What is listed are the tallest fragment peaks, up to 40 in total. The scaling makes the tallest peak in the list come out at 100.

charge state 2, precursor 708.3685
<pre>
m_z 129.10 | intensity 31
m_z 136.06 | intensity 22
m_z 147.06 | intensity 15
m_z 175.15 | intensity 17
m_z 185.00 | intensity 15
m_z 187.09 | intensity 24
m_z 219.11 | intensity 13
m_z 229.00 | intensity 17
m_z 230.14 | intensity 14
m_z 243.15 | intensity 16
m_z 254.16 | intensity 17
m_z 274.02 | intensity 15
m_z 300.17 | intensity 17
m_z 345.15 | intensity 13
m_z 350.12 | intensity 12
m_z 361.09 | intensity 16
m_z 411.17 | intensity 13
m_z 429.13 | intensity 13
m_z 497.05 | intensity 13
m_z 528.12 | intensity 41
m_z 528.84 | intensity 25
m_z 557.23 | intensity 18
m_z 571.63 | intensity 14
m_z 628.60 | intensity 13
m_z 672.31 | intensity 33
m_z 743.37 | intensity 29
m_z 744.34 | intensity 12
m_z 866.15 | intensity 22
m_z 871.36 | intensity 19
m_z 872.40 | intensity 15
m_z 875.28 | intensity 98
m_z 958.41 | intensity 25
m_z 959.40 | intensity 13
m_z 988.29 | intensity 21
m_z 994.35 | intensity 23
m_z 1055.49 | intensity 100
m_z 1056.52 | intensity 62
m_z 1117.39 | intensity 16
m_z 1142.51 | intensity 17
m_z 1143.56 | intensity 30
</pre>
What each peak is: 175.15 [y1 +R], 345.15 [y3 +VA], 557.23 [y5 +IV], 672.31 [y6 +D], 743.37 [y7 +A], 871.36 [y8 +Q], 958.41 [y9 +S], 1055.49 [y10 +P], 528.12 [y10^2+], 1142.51 [y11 +S], 571.63 [y11^2+], 274.02 [b3 +AAM], 361.09 [b4 +S], 229.00 [y2-NH3], 959.40 [y9 iso1], 1056.52 [y10 iso1]
Top hit: AAMSPSQADIVVAR
Certainty: very high
Modified residues: none | Chemical formula: C59H102N18O20S | Bonds covered: 9 of 13 | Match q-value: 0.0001 | Observed mass: 1414.722 Da

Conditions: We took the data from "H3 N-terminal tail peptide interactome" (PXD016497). Species of origin: Xenopus laevis. Conditions of this sample: material: egg extract; extract: biotinylated H3.3 N-terminal tail peptide pull-down, streptavidin beads. Proteins were digested with trypsin. Precursors were fragmented using HCD; instrument: Orbitrap Fusion. Fragment masses are of low resolution, good to about 0.5 m/z.